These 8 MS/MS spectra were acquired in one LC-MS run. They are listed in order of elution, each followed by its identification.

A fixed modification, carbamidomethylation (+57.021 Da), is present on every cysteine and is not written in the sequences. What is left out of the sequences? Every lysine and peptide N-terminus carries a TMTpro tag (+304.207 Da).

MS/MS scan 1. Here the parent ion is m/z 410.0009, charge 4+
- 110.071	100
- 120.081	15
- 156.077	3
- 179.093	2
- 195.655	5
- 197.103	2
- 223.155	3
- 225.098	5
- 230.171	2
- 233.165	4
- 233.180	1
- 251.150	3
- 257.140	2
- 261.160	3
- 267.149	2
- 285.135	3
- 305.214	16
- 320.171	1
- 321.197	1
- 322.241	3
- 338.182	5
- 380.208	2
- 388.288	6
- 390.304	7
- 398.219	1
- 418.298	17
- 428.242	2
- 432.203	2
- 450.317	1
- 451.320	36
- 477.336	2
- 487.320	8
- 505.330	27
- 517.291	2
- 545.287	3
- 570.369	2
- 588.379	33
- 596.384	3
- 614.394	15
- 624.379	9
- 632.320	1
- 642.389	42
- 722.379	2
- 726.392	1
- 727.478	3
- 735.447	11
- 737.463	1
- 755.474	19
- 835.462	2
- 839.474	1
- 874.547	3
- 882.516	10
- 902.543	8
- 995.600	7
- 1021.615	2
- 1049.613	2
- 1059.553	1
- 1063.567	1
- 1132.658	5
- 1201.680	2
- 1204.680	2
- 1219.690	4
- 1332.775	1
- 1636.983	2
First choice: ISHLFFHK
Conf.: 0.99
Cleavages seen: 7 of 7; Protein: Ubiquitin carboxyl-terminal hydrolase 7 (Usp7, Q4VSI4); Residues: 155-162
What each peak is: 110.07 -> immonium H | 120.08 -> immonium F | 197.10 -> int(SH-CO) | 223.16 -> int(HL-CO) | 225.10 -> int(SH) | 233.17 -> int(LF-CO) | 251.15 -> int(HL) | 257.14 -> int(FH-CO) | 261.16 -> int(LF) | 285.14 -> int(FH) | 305.21 -> tag ion | 320.17 -> int(SHL-H2O) | 338.18 -> int(SHL) | 390.30 -> a1 | 398.22 -> int(HLF) | 418.30 -> b1 | 432.20 -> int(FFH) | 451.32 -> y1 | 477.34 -> a2 | 487.32 -> b2-H2O | 505.33 -> b2 | 545.29 -> int(HLFF) | 570.37 -> y2-H2O | 588.38 -> y2 | 614.39 -> a3 | 624.38 -> b3-H2O | 642.39 -> b3 | 727.48 -> a4 | 735.45 -> y3 | 737.46 -> b4-H2O | 755.47 -> b4 | 874.55 -> a5 | 882.52 -> y4 | 902.54 -> b5 | 995.60 -> y5 | 1021.62 -> a6 | 1049.61 -> b6 | 1132.66 -> y6 | 1201.68 -> y7-H2O | 1219.69 -> y7 | 1636.98 -> prec

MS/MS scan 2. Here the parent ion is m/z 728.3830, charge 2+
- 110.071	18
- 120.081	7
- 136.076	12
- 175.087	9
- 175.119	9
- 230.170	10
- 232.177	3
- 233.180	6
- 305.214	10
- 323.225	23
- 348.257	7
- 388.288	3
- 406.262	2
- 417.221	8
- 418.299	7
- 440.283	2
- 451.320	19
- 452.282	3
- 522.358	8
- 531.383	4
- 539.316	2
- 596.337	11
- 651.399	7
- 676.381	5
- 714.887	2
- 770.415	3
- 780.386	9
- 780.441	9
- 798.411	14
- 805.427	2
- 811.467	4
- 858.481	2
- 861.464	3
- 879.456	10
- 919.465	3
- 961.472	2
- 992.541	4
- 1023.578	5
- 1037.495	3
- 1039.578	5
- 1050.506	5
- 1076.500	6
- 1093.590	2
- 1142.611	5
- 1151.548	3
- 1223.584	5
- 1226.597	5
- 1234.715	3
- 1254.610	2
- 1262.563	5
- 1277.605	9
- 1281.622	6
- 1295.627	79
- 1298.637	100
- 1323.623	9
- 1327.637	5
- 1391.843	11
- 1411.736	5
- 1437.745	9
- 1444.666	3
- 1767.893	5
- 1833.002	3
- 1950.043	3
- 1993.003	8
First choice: TMNEVITGMR
Conf.: 0.90
Cleavages seen: 8 of 9; Protein: ATP-binding cassette subfamily C member 4 (Abcc4, F1M3J4); Residues: 275-284
What each peak is: 175.12 -> y1 | 305.21 -> tag ion | 406.26 -> b1 | 676.38 -> y6 | 780.39 -> b4 | 805.43 -> y7 | 879.46 -> b5 | 919.47 -> y8 | 992.54 -> b6 | 1050.51 -> y9 | 1093.59 -> b7

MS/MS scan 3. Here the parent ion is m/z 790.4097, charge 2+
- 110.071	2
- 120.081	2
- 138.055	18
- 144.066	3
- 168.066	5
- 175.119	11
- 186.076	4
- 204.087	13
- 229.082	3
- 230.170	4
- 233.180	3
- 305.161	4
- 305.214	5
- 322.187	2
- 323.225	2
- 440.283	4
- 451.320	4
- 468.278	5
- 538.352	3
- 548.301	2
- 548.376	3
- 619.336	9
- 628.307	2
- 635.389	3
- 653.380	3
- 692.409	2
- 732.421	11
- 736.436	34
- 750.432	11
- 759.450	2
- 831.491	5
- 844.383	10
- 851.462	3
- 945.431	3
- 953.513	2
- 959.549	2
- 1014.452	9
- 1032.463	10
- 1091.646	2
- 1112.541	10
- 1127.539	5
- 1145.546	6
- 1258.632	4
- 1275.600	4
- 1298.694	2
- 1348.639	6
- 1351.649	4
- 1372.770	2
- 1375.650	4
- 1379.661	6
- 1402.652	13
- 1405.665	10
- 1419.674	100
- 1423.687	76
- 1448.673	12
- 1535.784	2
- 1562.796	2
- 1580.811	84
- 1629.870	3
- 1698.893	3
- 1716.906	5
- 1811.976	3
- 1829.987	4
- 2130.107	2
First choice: YCTDTSIIFR
Conf.: 0.99
Cleavages seen: 9 of 9; Protein: Xaa-Pro dipeptidase (Pepd, Q5I0D7); Residues: 57-66
What each peak is: 120.08 -> immonium F | 175.12 -> y1 | 305.16 -> y2-NH3 | 305.21 -> tag ion | 322.19 -> y2 | 440.28 -> a1 | 468.28 -> b1 | 628.31 -> b2 | 635.39 -> y5 | 736.44 -> y6 | 844.38 -> b4 | 851.46 -> y7 | 945.43 -> b5 | 1014.45 -> b6-H2O | 1032.46 -> b6 | 1112.54 -> y9 | 1127.54 -> b7-H2O | 1145.55 -> b7 | 1258.63 -> b8

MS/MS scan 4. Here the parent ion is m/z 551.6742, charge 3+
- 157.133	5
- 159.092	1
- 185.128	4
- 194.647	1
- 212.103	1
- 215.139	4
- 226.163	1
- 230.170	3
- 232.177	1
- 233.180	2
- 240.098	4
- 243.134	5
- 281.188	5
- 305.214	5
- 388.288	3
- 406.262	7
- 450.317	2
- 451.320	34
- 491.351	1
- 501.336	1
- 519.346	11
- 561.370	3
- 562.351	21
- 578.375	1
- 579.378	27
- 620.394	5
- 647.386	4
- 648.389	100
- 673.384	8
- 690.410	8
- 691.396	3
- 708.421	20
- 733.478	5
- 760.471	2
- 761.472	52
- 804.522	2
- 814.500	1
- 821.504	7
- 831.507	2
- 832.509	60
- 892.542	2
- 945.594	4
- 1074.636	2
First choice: TLEIALEQK
Conf.: 0.99
Cleavages seen: 8 of 8; Protein: ELKS/Rab6-interacting/CAST family member 1 (Erc1, Q811U3); Residues: 670-678
What each peak is: 157.13 -> int(IA-CO) | 185.13 -> int(IA) | 215.14 -> int(LE-CO) | 226.16 -> y1++ | 243.13 -> int(LE) | 305.21 -> tag ion | 406.26 -> b1 | 451.32 -> y1 | 491.35 -> a2 | 501.34 -> b2-H2O | 519.35 -> b2 | 561.37 -> y2-H2O | 562.35 -> y2-NH3 | 579.38 -> y2 | 620.39 -> a3 | 648.39 -> b3 | 690.41 -> y3-H2O | 691.40 -> y3-NH3 | 708.42 -> y3 | 733.48 -> a4 | 761.47 -> b4 | 814.50 -> b5-H2O | 821.50 -> y4 | 832.51 -> b5 | 892.54 -> y5 | 945.59 -> b6 | 1074.64 -> b7

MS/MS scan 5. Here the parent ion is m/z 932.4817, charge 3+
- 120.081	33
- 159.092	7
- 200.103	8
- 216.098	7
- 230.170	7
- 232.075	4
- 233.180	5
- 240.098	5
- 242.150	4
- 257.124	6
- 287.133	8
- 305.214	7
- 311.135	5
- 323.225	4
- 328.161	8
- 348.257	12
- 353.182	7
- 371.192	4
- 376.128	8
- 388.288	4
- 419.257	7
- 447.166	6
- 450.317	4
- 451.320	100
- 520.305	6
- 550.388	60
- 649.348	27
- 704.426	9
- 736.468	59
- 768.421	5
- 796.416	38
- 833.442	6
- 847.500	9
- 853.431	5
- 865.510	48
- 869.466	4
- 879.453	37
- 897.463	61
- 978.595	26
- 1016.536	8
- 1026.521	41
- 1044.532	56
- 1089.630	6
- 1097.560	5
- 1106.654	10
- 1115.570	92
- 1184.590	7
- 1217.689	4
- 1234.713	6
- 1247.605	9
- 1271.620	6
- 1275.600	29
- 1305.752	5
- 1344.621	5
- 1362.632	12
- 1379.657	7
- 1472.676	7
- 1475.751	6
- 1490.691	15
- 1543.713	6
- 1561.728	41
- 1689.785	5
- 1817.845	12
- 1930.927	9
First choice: NTEFTFACSQAQQLEWVK
Conf.: 0.99
Cleavages seen: 17 of 17; Protein: Alpha-mannosidase 2C1 (Man2c1, P21139); Residues: 289-306
What each peak is: 120.08 -> immonium F | 159.09 -> immonium W | 200.10 -> int(QA) | 216.10 -> int(SQ) | 232.08 -> int(AC) | 242.15 -> int(QL) | 257.12 -> int(QQ) | 287.13 -> int(SQA) | 305.21 -> tag ion | 328.16 -> int(QAQ) | 353.18 -> int(QLE-H2O) | 371.19 -> int(QLE) | 376.13 -> int(CSQ) | 419.26 -> b1 | 447.17 -> int(ACSQ) | 451.32 -> y1 | 520.31 -> b2 | 550.39 -> y2 | 649.35 -> b3 | 736.47 -> y3 | 768.42 -> a4 | 796.42 -> b4 | 847.50 -> y4-H2O | 865.51 -> y4 | 869.47 -> a5 | 879.45 -> b5-H2O | 897.46 -> b5 | 978.60 -> y5 | 1016.54 -> a6 | 1026.52 -> b6-H2O | 1044.53 -> b6 | 1089.63 -> y6-NH3 | 1097.56 -> b7-H2O | 1106.65 -> y6 | 1115.57 -> b7 | 1217.69 -> y7-NH3 | 1234.71 -> y7 | 1247.61 -> a8 | 1275.60 -> b8 | 1305.75 -> y8 | 1344.62 -> b9-H2O | 1362.63 -> b9 | 1472.68 -> b10-H2O | 1490.69 -> b10 | 1543.71 -> b11-H2O | 1561.73 -> b11 | 1689.79 -> b12 | 1817.85 -> b13 | 1930.93 -> b14

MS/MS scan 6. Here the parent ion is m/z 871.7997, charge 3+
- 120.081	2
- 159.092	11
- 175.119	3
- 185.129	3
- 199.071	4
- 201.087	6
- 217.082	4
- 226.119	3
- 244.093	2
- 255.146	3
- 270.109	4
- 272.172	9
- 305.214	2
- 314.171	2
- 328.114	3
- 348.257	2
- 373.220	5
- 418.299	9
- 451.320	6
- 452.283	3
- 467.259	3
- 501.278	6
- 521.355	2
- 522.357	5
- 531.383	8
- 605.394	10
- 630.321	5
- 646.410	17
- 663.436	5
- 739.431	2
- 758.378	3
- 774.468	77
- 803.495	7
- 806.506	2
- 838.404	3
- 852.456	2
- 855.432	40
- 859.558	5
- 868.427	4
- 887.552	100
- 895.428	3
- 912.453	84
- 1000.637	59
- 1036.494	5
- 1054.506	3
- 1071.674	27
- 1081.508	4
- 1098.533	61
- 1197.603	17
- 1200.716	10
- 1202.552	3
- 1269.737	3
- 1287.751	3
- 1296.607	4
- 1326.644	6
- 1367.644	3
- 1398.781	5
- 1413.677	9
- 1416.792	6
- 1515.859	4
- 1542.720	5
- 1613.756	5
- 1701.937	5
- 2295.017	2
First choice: LLDQLLAESEVWGPQEQTPR
Conf.: 0.99
Cleavages seen: 19 of 19; Protein: RCG62287 (Cys1, A6HAY0); Residues: 66-85
What each peak is: 159.09 -> immonium W | 175.12 -> y1 | 185.13 -> int(LA) | 199.07 -> int(ES-H2O) | 201.09 -> int(AE) | 217.08 -> int(ES) | 226.12 -> int(PQ) | 244.09 -> int(DQ) | 255.15 -> y2-NH3 | 272.17 -> y2 | 305.21 -> tag ion | 314.17 -> int(LAE) | 373.22 -> y3 | 418.30 -> b1 | 501.28 -> y4 | 531.38 -> b2 | 630.32 -> y5 | 646.41 -> b3 | 758.38 -> y6 | 774.47 -> b4 | 838.40 -> y7-NH3 | 855.43 -> y7 | 859.56 -> a5 | 887.55 -> b5 | 895.43 -> y8-NH3 | 912.45 -> y8 | 1000.64 -> b6 | 1071.67 -> b7 | 1081.51 -> y9-NH3 | 1098.53 -> y9 | 1197.60 -> y10 | 1200.72 -> b8 | 1269.74 -> b9-H2O | 1287.75 -> b9 | 1326.64 -> y11 | 1398.78 -> b10-H2O | 1413.68 -> y12 | 1416.79 -> b10 | 1515.86 -> b11 | 1542.72 -> y13 | 1613.76 -> y14 | 1701.94 -> b12

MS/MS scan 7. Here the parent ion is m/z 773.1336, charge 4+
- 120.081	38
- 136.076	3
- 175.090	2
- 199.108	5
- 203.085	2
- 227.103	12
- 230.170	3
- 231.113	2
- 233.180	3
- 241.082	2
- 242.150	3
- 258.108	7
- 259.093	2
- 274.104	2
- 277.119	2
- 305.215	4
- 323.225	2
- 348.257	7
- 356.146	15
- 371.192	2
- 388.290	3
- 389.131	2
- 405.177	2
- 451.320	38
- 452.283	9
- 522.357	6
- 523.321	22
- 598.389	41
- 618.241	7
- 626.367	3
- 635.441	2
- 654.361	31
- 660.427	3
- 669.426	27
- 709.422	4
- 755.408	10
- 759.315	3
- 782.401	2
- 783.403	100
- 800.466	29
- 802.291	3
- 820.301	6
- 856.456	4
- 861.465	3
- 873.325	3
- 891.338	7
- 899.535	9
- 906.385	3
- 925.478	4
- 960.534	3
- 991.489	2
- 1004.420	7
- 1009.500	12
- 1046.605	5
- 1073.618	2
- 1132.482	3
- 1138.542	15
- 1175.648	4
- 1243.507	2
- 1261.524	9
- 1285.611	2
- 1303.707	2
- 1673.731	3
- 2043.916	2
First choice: FAMEPEEFDSDALQEFVMAFK
Conf.: 0.99
Cleavages seen: 16 of 20; Protein: Protein disulfide-isomerase A4 (Pdia4, P38659); Residues: 484-504
What each peak is: 120.08 -> immonium F | 175.09 -> int(AM-CO) | 199.11 -> int(EP-CO) | 203.09 -> int(AM) | 227.10 -> int(EP) | 241.08 -> int(EE-H2O) | 242.15 -> int(LQ) | 258.11 -> int(QE) | 259.09 -> int(EE) | 274.10 -> int(SDA) | 277.12 -> int(EF) | 305.22 -> tag ion | 356.15 -> int(EPE) | 371.19 -> int(LQE) | 389.13 -> int(DSDA) | 405.18 -> int(QEF) | 451.32 -> y1 | 452.28 -> b1 | 523.32 -> b2 | 598.39 -> y2 | 618.24 -> int(PEEFD) | 626.37 -> a3 | 654.36 -> b3 | 669.43 -> y3 | 755.41 -> a4 | 783.40 -> b4 | 800.47 -> y4 | 899.54 -> y5 | 991.49 -> b6-H2O | 1009.50 -> b6 | 1046.61 -> y6 | 1138.54 -> b7 | 1175.65 -> y7 | 1285.61 -> b8 | 1303.71 -> y8 | 1673.73 -> b12 | 2043.92 -> b15

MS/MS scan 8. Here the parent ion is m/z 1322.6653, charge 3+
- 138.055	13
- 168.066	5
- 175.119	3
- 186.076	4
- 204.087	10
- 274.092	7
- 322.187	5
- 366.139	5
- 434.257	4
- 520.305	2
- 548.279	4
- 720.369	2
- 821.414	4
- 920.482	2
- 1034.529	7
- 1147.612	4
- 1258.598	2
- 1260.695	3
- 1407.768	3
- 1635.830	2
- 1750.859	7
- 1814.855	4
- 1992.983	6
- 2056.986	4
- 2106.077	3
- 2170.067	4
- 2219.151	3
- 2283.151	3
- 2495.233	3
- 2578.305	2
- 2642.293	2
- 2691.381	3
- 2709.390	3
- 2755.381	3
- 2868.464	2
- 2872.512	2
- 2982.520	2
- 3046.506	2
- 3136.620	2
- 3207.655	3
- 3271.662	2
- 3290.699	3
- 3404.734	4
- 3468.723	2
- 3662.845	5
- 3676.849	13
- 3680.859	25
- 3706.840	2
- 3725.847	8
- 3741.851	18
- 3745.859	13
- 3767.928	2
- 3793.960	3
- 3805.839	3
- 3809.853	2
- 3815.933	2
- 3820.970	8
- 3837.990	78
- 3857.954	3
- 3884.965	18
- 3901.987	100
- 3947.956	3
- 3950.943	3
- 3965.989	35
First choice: ENM(ox)AYTVEGIRDDIEILM(ox)EFLLNVTTAPEFR
Conf.: 0.90
Cleavages seen: 17 of 30; Protein: Cytochrome b-c1 complex subunit 2, mitochondrial (Uqcrc2, P32551); Residues: 116-146
What each peak is: 175.12 -> y1 | 322.19 -> y2 | 434.26 -> b1 | 520.31 -> a2 | 548.28 -> y4 | 720.37 -> y6 | 821.41 -> y7 | 920.48 -> y8 | 1034.53 -> y9 | 1147.61 -> y10 | 1258.60 -> b8 | 1260.70 -> y11 | 1407.77 -> y12 | 1635.83 -> b12-CH4SO | 1750.86 -> b13-CH4SO | 1814.86 -> b13 | 1992.98 -> b15-CH4SO | 2056.99 -> b15 | 2106.08 -> b16-CH4SO | 2170.07 -> b16 | 2219.15 -> b17-CH4SO | 2283.15 -> b17 | 2495.23 -> b19-CH4SO | 2642.29 -> b20-CH4SO | 2691.38 -> y23-NH3 | 2755.38 -> b21-CH4SO | 2868.46 -> b22-CH4SO | 2872.51 -> y25-CH4SO | 2982.52 -> b23-CH4SO | 3046.51 -> b23 | 3136.62 -> y27-CH4SO | 3207.66 -> y28-CH4SO | 3271.66 -> y28 | 3468.72 -> y30-CH4SO | 3965.99 -> prec

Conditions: The material is from Rattus norvegicus. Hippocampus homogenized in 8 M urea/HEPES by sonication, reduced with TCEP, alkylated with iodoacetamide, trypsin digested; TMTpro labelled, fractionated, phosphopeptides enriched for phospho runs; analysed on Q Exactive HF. Sample details: material: hippocampus; time: aged (70 weeks old at start); tmt mix: ethanol gavage and water gavage rats; fraction: 4. The peptides result from digestion with trypsin. Instrument = Q Exactive HF.